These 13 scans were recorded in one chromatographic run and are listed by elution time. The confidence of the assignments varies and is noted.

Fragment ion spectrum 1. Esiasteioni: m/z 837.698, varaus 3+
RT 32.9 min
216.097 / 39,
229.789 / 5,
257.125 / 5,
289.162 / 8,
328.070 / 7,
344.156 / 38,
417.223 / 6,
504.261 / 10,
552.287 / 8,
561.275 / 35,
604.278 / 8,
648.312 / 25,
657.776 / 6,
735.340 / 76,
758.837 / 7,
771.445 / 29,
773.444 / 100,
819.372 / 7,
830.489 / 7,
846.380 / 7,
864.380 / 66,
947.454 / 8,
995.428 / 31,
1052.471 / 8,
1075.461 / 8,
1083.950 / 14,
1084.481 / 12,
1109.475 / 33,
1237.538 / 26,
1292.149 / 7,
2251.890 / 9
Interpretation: SQQPYNNQGQQQNMESSGSQGGR selected as M+1
ID confidence: moderate, 70%
Alternatives: SQQPYNN(deam)QGQQQNMESSGSQGGR (very low, 5%)
Peak labels for the leading candidate:
m/z 735.34: y8
m/z 864.38: y9
m/z 216.10: b2
m/z 344.16: b3
m/z 561.28: y6
m/z 1109.48: y11
m/z 995.43: y10
m/z 1237.54: y12
m/z 648.31: y7
m/z 1083.95: y20++
m/z 504.26: y5
m/z 289.16: y3
m/z 604.28: b5
m/z 1075.46: y20-NH3++
m/z 846.38: y9-H2O
m/z 417.22: y4
m/z 257.13: internal-QQ

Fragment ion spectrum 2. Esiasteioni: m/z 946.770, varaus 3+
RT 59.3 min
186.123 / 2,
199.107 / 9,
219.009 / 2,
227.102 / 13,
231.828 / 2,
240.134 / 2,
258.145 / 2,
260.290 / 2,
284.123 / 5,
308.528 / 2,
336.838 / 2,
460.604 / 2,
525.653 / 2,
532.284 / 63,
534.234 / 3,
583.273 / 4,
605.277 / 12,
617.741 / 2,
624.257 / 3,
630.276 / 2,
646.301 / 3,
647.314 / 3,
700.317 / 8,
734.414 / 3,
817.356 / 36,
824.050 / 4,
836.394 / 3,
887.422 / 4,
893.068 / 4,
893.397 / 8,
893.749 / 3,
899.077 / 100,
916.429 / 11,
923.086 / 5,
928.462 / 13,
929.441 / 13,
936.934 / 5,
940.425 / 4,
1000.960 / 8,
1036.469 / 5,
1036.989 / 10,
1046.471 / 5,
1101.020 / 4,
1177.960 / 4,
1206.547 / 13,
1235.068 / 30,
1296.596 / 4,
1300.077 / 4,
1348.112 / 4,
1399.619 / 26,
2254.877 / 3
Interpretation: AAPEGPNEAEVTSGKPEQEVPDAEEEK selected as M+1
ID confidence: high, 90%
Alternatives: none
Peak labels:
m/z 899.08: y25+++
m/z 817.36: y7
m/z 1235.07: y23++
m/z 1399.62: y12
m/z 1206.55: y22++
m/z 605.28: y5
m/z 916.43: y8
m/z 1000.96: y18++
m/z 700.32: y12++
m/z 1036.47: y19++
m/z 284.12: internal-PEG
m/z 1348.11: y25++
m/z 940.43: prec-H2O+++
m/z 1101.02: y20++
m/z 583.27: internal-PEQEV
m/z 534.23: y4
m/z 836.39: y15++
m/z 624.26: internal-PEGPNE
m/z 240.13: b3
m/z 258.15: y2-H2O

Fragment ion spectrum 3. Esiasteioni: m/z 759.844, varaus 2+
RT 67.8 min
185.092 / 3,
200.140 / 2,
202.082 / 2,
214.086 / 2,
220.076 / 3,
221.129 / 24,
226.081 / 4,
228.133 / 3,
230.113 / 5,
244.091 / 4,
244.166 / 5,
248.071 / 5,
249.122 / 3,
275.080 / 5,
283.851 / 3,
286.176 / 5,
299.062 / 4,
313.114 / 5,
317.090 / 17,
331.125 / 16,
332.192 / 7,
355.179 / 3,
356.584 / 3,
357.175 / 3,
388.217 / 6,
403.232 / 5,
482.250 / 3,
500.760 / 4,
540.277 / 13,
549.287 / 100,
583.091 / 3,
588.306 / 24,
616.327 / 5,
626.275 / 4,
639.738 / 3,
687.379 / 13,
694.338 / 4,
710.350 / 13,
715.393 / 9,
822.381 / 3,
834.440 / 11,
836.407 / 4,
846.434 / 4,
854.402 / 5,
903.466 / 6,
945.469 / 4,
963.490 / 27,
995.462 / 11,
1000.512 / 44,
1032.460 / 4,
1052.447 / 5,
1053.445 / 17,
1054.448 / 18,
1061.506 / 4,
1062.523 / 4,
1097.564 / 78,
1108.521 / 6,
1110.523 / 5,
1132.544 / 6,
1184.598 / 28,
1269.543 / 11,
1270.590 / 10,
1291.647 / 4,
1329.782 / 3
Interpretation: SSC(cam)SPPGMVLDGSPK
ID confidence: high, 90%
Alternatives: none
Peak labels:
m/z 549.29: y11++
m/z 1097.56: y11
m/z 1000.51: y10
m/z 1184.60: y12
m/z 317.09: b3-H2O
m/z 540.28: y11-H2O++
m/z 715.39: y7
m/z 903.47: y9
m/z 388.22: y4
m/z 248.07: internal-SC(cam)
m/z 616.33: y6
m/z 244.17: y2
m/z 846.43: y8
m/z 500.76: y10++
m/z 220.08: internal-SC(cam)-CO
m/z 185.09: internal-SP

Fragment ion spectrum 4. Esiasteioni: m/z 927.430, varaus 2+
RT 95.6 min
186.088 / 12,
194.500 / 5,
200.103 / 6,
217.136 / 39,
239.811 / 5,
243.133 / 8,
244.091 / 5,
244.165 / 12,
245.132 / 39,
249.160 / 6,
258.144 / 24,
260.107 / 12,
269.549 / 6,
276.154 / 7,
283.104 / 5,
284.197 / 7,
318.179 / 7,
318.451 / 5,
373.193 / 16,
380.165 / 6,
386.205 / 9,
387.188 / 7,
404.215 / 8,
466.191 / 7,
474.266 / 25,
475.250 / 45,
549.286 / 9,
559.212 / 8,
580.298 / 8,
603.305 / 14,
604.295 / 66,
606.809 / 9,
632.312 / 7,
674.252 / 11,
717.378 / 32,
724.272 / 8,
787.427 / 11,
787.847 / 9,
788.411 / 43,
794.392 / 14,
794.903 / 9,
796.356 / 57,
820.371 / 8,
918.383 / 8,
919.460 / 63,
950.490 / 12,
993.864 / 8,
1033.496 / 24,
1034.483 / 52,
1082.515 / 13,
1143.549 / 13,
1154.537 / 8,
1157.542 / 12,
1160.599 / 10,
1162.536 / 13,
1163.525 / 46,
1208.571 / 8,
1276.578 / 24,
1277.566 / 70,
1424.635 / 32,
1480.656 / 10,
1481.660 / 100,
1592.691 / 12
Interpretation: LMQGFNEDMAIEAQQ(deam)K
ID confidence: high, 95%
Alternatives: none
Peak labels:
m/z 1481.66: y13
m/z 1277.57: y11
m/z 604.30: y5
m/z 919.46: y8
m/z 796.36: y14-H2O++
m/z 1034.48: y9
m/z 1163.53: y10
m/z 475.25: y4
m/z 788.41: y7
m/z 245.13: b2
m/z 217.14: a2
m/z 1424.64: y12
m/z 717.38: y6
m/z 258.14: y2-H2O
m/z 373.19: b3
m/z 260.11: internal-MQ
m/z 1592.69: y14-NH3
m/z 186.09: internal-QG
m/z 386.21: y3-H2O
m/z 243.13: internal-IE
m/z 820.37: b7
m/z 404.22: y3
m/z 387.19: y3-NH3
m/z 276.15: y2
m/z 200.10: internal-AQ
m/z 244.09: internal-NE

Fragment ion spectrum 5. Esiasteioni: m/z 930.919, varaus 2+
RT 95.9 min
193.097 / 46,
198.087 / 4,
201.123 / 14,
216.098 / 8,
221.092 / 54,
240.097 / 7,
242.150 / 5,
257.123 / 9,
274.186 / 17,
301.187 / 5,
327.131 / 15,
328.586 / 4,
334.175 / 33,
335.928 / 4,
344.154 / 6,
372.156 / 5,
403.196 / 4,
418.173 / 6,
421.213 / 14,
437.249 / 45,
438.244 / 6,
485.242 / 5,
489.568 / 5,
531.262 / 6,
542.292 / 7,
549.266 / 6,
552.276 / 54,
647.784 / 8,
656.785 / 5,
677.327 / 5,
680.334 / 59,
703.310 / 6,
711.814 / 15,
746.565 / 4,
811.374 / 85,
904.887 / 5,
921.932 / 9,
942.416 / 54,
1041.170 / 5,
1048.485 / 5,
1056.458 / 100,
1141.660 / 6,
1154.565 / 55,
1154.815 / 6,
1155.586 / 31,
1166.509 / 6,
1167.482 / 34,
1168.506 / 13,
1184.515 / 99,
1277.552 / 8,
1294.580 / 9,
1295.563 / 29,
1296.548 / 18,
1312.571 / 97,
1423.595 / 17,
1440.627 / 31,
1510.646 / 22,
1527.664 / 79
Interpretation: GYLSQQQNMMQDYVR
ID confidence: very high, 99%
Alternatives: none
Peak labels:
m/z 1056.46: y8
m/z 1184.52: y9
m/z 1312.57: y10
m/z 811.37: y6
m/z 1527.66: y12
m/z 680.33: y5
m/z 942.42: y7
m/z 552.28: y4
m/z 221.09: b2
m/z 193.10: a2
m/z 437.25: y3
m/z 1167.48: y9-NH3
m/z 334.18: b3
m/z 1440.63: y11
m/z 1510.65: y12-NH3
m/z 1423.60: y11-NH3
m/z 274.19: y2
m/z 711.81: y11-H2O++
m/z 201.12: internal-LS
m/z 257.12: internal-QQ
m/z 647.78: y10-H2O++
m/z 216.10: internal-SQ
m/z 344.15: internal-SQQ
m/z 549.27: b5
m/z 1166.51: y9-H2O
m/z 656.79: y10++
m/z 677.33: b6
m/z 198.09: internal-SQ-H2O
m/z 403.20: b4-H2O

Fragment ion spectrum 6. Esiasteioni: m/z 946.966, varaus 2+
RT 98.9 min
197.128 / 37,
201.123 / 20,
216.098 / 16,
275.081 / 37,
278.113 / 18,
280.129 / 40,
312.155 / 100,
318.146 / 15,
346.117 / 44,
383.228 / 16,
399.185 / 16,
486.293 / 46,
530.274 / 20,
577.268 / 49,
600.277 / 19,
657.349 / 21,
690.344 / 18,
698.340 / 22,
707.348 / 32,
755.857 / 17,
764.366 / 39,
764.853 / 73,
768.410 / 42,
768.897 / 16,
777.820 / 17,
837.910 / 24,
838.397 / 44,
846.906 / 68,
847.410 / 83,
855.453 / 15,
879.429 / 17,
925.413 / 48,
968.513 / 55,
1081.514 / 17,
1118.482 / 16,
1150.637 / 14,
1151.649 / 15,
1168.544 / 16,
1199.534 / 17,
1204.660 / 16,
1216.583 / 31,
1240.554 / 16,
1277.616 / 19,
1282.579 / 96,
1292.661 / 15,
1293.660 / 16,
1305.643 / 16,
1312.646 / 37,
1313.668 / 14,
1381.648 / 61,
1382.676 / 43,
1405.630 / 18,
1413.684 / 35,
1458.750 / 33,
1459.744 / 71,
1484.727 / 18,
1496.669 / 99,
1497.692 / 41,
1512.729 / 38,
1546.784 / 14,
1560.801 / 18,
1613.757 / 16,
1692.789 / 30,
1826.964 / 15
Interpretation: ISPVDVNSRPSSC(cam)LTNF
ID confidence: very high, 99%
Alternatives: none
Peak labels:
m/z 312.16: internal-PVD
m/z 1496.67: y13
m/z 1282.58: y11
m/z 847.41: y15++ isotope
m/z 846.91: y15++
m/z 1381.65: y12
m/z 968.51: b9
m/z 925.41: y8
m/z 838.40: y15-NH3++
m/z 280.13: y2
m/z 1512.73: b14
m/z 1692.79: y15
m/z 837.91: y15-H2O++
m/z 201.12: b2
m/z 1081.51: y9
m/z 1168.54: y10
m/z 399.19: internal-SPVD

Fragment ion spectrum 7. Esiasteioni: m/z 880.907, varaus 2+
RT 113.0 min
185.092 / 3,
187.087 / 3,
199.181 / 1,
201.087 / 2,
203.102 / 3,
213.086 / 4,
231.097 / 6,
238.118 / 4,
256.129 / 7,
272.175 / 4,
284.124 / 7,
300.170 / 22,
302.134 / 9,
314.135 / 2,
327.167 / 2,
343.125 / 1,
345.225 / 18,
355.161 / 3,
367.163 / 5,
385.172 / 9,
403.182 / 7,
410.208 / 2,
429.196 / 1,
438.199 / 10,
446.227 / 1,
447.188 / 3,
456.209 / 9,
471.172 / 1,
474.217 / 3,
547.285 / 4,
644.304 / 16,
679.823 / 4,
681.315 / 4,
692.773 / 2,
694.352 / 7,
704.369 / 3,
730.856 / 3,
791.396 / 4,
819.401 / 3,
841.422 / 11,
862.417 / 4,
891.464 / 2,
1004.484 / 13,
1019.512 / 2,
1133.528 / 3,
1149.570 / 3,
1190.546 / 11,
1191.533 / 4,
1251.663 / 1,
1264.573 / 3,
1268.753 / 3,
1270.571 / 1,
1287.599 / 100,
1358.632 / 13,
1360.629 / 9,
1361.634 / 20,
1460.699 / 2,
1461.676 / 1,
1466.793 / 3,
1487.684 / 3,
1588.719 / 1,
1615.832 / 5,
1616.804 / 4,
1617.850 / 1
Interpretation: ATTEAPGEYFFSDGIR
ID confidence: very high, 99%
Alternatives: none
Peak labels:
m/z 1287.60: y11
m/z 345.23: y3
m/z 644.30: y11++
m/z 1358.63: y12
m/z 1004.48: y8
m/z 841.42: y7
m/z 1190.55: y10
m/z 302.13: internal-TEA
m/z 456.21: b5-H2O
m/z 385.17: b4-H2O
m/z 694.35: y6
m/z 403.18: b4
m/z 256.13: b3-H2O
m/z 284.12: internal-PGE
m/z 231.10: internal-TE
m/z 679.82: y12++
m/z 547.29: y5
m/z 213.09: internal-TE-H2O
m/z 203.10: internal-TT
m/z 185.09: internal-TT-H2O
m/z 474.22: b5
m/z 1133.53: y9
m/z 1487.68: y13
m/z 355.16: internal-EAPG
m/z 447.19: internal-PGEY
m/z 201.09: internal-EA
m/z 446.23: a5
m/z 1588.72: y14
m/z 1270.57: y11-NH3

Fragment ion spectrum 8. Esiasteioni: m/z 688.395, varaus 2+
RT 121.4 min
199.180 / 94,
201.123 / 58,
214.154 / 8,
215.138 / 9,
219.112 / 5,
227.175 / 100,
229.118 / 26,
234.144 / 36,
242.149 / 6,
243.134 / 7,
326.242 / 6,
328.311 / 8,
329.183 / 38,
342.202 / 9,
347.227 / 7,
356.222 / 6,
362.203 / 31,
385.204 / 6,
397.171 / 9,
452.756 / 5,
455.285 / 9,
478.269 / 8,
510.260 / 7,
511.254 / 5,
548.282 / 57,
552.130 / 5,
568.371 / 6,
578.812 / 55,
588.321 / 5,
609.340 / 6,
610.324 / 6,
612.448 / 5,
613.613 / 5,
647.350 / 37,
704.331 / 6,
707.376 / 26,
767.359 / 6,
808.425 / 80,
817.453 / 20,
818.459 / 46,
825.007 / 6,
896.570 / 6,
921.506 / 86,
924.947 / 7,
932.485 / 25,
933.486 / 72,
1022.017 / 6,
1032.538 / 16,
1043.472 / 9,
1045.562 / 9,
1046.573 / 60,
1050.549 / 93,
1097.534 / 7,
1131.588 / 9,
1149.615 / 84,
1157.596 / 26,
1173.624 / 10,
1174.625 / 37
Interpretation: LLVELTQTMLSK
ID confidence: very high, 99%
Alternatives: none
Peak labels:
m/z 227.18: b2
m/z 199.18: a2
m/z 1050.55: y9
m/z 921.51: y8
m/z 1149.62: y10
m/z 808.43: y7
m/z 201.12: internal-LS
m/z 234.14: y2
m/z 707.38: y6
m/z 229.12: internal-VE
m/z 1032.54: y9-H2O
m/z 342.20: internal-LVE
m/z 215.14: internal-LT
m/z 455.29: b4
m/z 478.27: y4
m/z 347.23: y3
m/z 243.13: internal-EL
m/z 326.24: b3
m/z 568.37: b5

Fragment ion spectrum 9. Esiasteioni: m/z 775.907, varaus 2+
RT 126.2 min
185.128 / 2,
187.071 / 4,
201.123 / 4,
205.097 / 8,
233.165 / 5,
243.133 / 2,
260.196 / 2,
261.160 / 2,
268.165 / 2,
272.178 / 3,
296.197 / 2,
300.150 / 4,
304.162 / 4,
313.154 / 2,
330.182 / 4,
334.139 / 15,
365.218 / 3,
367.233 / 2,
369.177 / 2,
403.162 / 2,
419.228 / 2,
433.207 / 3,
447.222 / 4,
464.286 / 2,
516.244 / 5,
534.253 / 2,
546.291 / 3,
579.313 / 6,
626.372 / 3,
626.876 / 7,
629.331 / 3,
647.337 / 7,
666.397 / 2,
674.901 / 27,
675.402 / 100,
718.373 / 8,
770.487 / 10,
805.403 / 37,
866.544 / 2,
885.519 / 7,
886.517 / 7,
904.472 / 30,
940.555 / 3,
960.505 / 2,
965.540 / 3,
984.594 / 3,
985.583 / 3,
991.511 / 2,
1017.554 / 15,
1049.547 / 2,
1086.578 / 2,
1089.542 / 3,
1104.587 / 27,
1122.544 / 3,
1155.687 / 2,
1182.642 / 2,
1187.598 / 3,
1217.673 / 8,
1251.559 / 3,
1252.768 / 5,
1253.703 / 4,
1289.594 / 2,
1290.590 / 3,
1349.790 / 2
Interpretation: FGELSLVSATLEER
ID confidence: very high, 99%
Alternatives: none
Peak labels:
m/z 805.40: y7
m/z 904.47: b9
m/z 1104.59: y10
m/z 1017.55: y9
m/z 334.14: b3
m/z 718.37: y6
m/z 205.10: b2
m/z 1217.67: y11
m/z 647.34: b6
m/z 516.24: b5-H2O
m/z 304.16: y2
m/z 447.22: b4
m/z 201.12: internal-LS
m/z 187.07: internal-GE
m/z 629.33: b6-H2O
m/z 433.21: y3
m/z 546.29: y4
m/z 534.25: b5
m/z 243.13: internal-EL
m/z 419.23: a4
m/z 1086.58: y10-H2O

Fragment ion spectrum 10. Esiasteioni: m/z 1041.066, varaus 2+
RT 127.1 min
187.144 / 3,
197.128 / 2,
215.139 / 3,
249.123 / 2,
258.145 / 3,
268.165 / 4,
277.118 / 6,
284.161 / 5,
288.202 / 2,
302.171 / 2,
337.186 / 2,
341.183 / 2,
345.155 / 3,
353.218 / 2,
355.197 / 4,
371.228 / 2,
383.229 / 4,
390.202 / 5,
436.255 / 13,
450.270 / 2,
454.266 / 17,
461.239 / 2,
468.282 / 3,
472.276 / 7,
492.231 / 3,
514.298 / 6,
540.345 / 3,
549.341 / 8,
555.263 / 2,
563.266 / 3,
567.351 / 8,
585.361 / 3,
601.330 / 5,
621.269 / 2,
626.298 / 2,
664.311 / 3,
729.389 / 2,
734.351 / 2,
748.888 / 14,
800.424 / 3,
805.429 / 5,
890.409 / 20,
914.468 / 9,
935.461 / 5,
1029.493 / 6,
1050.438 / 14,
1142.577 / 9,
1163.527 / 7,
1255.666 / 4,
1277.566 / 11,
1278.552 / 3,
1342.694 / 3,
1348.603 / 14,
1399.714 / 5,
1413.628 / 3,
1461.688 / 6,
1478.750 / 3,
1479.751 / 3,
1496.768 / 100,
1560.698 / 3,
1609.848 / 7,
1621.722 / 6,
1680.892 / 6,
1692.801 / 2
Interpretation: TLSVALPGSILDNAQSPELR
ID confidence: very high, 99%
Alternatives: none
Peak labels:
m/z 1496.77: y14
m/z 454.27: b5-H2O
m/z 748.89: y14++
m/z 914.47: y8
m/z 1142.58: y10
m/z 567.35: b6-H2O
m/z 1609.85: y15
m/z 472.28: b5
m/z 1029.49: y9
m/z 1680.89: y16
m/z 514.30: y4
m/z 601.33: y5
m/z 1399.71: y13
m/z 805.43: y15++
m/z 284.16: b3-H2O
m/z 268.17: internal-LPG
m/z 355.20: internal-LPGS
m/z 383.23: b4-H2O
m/z 1255.67: y11
m/z 258.15: internal-SVA
m/z 215.14: b2
m/z 1479.75: y14-NH3
m/z 585.36: b6
m/z 187.14: a2
m/z 1342.69: y12
m/z 468.28: internal-PGSIL
m/z 800.42: y7
m/z 1478.75: y14-H2O
m/z 302.17: b3
m/z 288.20: y2
m/z 371.23: internal-LSVA
m/z 197.13: b2-H2O
m/z 729.39: y6
Probable co-eluting peptide: FELAC(cam)LANLC(cam)PETAEESK, charge 2, m/z 1041.48; its peaks: b2 277.12, b3 390.20, b4 461.24, y4 492.23, y5 563.27, b5 621.27, y6 664.31, b6 734.35, y8 890.41, y9 1050.44, y10 1163.53, y11 1277.57, y12 1348.60, y13 1461.69, y14 1621.72

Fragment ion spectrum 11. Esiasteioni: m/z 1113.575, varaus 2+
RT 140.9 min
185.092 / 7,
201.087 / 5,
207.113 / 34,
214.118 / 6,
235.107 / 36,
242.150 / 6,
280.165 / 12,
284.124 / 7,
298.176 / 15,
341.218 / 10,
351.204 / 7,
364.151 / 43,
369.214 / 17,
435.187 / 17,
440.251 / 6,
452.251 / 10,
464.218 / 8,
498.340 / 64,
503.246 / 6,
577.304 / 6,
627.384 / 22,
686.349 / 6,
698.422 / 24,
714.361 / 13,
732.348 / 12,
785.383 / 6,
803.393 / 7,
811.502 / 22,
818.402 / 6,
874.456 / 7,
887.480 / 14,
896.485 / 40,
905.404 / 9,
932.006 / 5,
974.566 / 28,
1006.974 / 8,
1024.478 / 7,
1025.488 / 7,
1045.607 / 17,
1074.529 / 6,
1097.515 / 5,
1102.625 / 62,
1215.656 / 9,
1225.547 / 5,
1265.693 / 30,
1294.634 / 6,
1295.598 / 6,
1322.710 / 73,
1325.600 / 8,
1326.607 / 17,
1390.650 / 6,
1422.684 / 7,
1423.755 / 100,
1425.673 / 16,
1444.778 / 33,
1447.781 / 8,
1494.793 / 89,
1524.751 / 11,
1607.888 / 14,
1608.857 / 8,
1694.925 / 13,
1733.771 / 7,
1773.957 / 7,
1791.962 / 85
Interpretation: AYEAPSLATGYGAYLAQ(deam)PLLR
ID confidence: very high, 99%
Alternatives: none
Peak labels:
m/z 1423.76: y13
m/z 1494.79: y14
m/z 1791.96: y17
m/z 1322.71: y12
m/z 498.34: y4
m/z 1102.63: y10
m/z 364.15: b3
m/z 896.49: y17++
m/z 235.11: b2
m/z 207.11: a2
m/z 1265.69: y11
m/z 974.57: y8
m/z 698.42: y6
m/z 811.50: y7
m/z 627.38: y5
m/z 369.21: internal-APSL
m/z 435.19: b4
m/z 1045.61: y9
m/z 298.18: internal-PSL
m/z 1607.89: y15
m/z 887.48: y17-H2O++
m/z 1694.93: y16
m/z 732.35: b7
m/z 280.17: internal-PSL-H2O
m/z 1773.96: y17-H2O
m/z 185.09: internal-PS
m/z 803.39: b8
m/z 785.38: b8-H2O
m/z 932.01: y18++
m/z 201.09: internal-EA

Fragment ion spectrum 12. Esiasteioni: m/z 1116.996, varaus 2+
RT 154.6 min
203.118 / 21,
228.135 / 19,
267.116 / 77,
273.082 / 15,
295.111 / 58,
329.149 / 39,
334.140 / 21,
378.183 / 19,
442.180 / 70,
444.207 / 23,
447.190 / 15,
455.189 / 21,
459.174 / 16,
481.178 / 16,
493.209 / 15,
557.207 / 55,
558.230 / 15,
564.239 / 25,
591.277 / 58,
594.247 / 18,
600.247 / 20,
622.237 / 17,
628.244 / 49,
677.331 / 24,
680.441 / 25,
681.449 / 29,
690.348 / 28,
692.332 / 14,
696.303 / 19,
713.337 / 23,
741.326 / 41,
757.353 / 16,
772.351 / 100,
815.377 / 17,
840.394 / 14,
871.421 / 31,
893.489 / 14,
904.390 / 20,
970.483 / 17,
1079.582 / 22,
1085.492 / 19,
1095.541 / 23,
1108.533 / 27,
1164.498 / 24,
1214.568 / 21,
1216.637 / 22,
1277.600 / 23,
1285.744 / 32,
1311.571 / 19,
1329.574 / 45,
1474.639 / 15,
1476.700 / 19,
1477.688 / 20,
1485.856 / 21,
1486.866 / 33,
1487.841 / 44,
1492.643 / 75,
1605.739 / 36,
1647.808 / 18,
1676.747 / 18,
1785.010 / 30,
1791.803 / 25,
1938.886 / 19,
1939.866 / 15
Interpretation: M(ox)FFDALYDEDVVKEDAFY
ID confidence: very high, 99%
Alternatives: none
Peak labels:
m/z 772.35: y6
m/z 267.12: a2
m/z 1492.64: y12
m/z 442.18: b3
m/z 295.11: b2
m/z 557.21: b4
m/z 628.24: b5
m/z 1329.57: y11
m/z 741.33: b6
m/z 329.15: y2
m/z 1605.74: y13
m/z 871.42: y7
m/z 1791.80: y15
m/z 677.33: b6-CH4SO
m/z 444.21: internal-KEDA
m/z 713.34: a6
m/z 334.14: internal-FDA
m/z 1214.57: y10
m/z 904.39: b7
m/z 600.25: a5
m/z 1938.89: y16
m/z 1311.57: y11-H2O
m/z 378.18: b3-CH4SO
m/z 1676.75: y14
m/z 970.48: y8
m/z 459.17: internal-DEDV
m/z 493.21: b4-CH4SO
m/z 1474.64: y12-H2O
m/z 840.39: b7-CH4SO

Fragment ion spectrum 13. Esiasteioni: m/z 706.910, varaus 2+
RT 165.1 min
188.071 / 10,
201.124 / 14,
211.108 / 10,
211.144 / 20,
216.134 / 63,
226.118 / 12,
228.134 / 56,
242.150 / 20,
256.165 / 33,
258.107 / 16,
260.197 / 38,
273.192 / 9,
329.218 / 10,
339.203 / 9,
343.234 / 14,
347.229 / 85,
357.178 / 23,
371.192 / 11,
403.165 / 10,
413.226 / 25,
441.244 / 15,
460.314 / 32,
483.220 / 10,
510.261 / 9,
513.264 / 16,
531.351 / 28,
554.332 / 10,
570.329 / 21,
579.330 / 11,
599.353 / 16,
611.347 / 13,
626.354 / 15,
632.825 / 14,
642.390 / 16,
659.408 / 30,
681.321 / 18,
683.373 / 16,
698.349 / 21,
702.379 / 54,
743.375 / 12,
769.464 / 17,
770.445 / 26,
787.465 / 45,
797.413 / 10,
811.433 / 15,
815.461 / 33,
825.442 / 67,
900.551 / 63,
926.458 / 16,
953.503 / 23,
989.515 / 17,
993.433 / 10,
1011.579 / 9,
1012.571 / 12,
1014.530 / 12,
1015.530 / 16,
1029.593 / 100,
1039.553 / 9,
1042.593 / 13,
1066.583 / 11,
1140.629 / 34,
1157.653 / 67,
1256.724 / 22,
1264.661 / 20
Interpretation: GVVQELQQAISKL
ID confidence: very high, 99%
Alternatives: none
Peak labels:
m/z 1029.59: y9
m/z 347.23: y3
m/z 1157.65: y10
m/z 216.13: internal-SK
m/z 900.55: y8
m/z 228.13: internal-VQ
m/z 787.47: y7
m/z 260.20: y2
m/z 1140.63: y10-NH3
m/z 256.17: b3
m/z 460.31: y4
m/z 659.41: y6
m/z 531.35: y5
m/z 770.45: y7-NH3
m/z 953.50: b9
m/z 357.18: internal-VQE
m/z 1256.72: y11
m/z 570.33: y10-H2O++
m/z 242.15: internal-LQ
m/z 769.46: y7-H2O
m/z 513.26: b5
m/z 258.11: internal-QE
m/z 441.24: internal-LQQA
m/z 626.35: b6
m/z 201.12: internal-IS
m/z 1012.57: y9-NH3
m/z 579.33: y10++
m/z 1066.58: b10
m/z 371.19: internal-QEL
m/z 329.22: y3-H2O
m/z 1011.58: y9-H2O

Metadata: The analysed material came from Homo sapiens. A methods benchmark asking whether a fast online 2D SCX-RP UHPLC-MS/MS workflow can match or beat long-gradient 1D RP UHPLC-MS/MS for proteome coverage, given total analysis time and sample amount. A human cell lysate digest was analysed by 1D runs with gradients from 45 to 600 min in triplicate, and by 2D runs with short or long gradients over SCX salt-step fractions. Sample details: run type: fraction series; material: cell lysate tryptic digest; method: 2D SCX-RP UHPLC-MS/MS, long gradients; fraction: SCX 20 mM salt step. Fragmentation | HCD.